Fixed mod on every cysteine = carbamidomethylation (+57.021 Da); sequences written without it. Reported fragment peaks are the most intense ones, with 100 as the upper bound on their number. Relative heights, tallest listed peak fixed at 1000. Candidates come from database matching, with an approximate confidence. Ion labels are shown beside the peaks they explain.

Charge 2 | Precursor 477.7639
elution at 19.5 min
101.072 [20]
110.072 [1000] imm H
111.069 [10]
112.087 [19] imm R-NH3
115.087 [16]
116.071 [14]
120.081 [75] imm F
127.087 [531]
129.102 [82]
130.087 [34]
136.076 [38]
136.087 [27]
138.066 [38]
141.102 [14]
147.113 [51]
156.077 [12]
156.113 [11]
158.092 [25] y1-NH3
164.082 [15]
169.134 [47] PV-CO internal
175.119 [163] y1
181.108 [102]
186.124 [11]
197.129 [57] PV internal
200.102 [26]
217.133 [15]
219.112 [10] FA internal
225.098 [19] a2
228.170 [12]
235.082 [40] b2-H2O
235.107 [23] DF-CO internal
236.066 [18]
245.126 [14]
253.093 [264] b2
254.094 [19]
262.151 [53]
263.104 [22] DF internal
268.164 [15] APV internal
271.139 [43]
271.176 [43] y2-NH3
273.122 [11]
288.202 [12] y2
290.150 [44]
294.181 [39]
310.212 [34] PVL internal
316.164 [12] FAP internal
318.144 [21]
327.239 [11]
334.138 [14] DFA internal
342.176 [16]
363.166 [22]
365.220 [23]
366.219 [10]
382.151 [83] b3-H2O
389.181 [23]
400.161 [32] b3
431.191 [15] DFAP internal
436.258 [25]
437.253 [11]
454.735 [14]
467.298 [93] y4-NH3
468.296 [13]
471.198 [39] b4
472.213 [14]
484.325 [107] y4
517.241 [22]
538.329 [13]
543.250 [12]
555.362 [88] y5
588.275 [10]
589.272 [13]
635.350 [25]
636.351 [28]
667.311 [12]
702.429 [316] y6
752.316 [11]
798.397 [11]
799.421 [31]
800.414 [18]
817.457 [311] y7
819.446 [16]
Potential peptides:
1. HDFAPVLR | 90%
Calculated monoisotopic mass: 953.5083 Da | Precursor error: +5.2 ppm | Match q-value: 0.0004 | Order not fixed by the main ion series: P5-V6

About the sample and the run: Sample species: Methylomonas sp. The sample: strain: DH-1; material: cells; medium: nitrate mineral salts medium with 20% methane. Digestion of the proteins employed trypsin. Mass spectrometer: Q Exactive Plus. Fragmentation method: HCD.